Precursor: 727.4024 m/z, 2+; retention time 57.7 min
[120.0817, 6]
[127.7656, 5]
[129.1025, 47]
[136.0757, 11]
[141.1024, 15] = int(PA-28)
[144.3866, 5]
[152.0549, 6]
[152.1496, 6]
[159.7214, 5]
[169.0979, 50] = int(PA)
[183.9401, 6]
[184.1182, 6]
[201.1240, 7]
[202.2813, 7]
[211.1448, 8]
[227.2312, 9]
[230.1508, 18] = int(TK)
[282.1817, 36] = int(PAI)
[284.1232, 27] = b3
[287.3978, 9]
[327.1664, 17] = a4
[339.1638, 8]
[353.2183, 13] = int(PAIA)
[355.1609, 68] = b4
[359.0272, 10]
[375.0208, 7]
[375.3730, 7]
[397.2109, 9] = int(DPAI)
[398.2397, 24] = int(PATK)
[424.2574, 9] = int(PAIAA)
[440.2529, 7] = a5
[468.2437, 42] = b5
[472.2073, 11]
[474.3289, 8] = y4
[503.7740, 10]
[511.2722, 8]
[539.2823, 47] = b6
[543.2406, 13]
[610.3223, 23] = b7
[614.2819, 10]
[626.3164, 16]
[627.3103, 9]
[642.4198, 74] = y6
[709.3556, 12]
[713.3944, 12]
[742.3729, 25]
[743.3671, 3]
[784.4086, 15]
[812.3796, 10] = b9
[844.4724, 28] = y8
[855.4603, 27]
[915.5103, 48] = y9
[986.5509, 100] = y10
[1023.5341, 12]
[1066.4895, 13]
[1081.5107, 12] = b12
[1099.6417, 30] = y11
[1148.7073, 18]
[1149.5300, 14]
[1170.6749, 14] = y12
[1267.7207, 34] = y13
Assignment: ADPAIAASDPATKLL
Est. probability: 99%
Lower-ranked matches: none found
Mods: none
Formula: C64H108N16O22
Error: +5.4 ppm
Cleavages seen: 9 of 14
Protein match: A-kinase anchor protein 12 (AKAP12, Q02952)
Observed mass: 1452.790 Da
Order not fixed by the main ion series: A1-D2, S8-D9, P10-A11, K13-L15

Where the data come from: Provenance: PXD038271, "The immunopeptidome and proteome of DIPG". Biological source: Homo sapiens. Conditions of this sample: strain: SU-DIPG35; material: cultured cells; health: diffuse intrinsic pontine glioma; medium: tumor stem medium; extract: HLA-A2 peptide pull-down (BB7.2); method: Q Exactive Plus, nanoLC-MS/MS DDA. No protease step here; the peptides were measured undigested.